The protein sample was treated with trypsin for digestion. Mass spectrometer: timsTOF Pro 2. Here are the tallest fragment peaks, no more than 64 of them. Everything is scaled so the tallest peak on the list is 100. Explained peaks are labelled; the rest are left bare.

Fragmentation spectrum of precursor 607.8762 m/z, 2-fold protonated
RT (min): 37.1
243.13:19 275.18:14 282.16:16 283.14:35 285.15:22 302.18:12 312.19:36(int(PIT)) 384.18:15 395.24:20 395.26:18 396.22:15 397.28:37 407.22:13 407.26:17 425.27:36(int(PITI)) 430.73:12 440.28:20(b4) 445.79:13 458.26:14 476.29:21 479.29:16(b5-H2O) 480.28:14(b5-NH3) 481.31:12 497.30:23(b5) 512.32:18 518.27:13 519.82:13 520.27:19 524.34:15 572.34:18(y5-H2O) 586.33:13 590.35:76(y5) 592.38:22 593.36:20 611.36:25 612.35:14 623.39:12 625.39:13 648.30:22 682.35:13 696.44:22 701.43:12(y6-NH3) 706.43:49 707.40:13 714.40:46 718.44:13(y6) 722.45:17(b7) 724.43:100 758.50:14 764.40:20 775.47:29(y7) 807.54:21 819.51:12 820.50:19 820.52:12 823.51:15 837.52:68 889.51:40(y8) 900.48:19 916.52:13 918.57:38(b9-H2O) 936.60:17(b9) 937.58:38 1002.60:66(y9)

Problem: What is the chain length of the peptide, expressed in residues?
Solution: A total of 11 residues.

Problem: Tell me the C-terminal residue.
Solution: That is phenylalanine (F).

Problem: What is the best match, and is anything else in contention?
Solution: LVINGKPITIF
Confidence: almost certain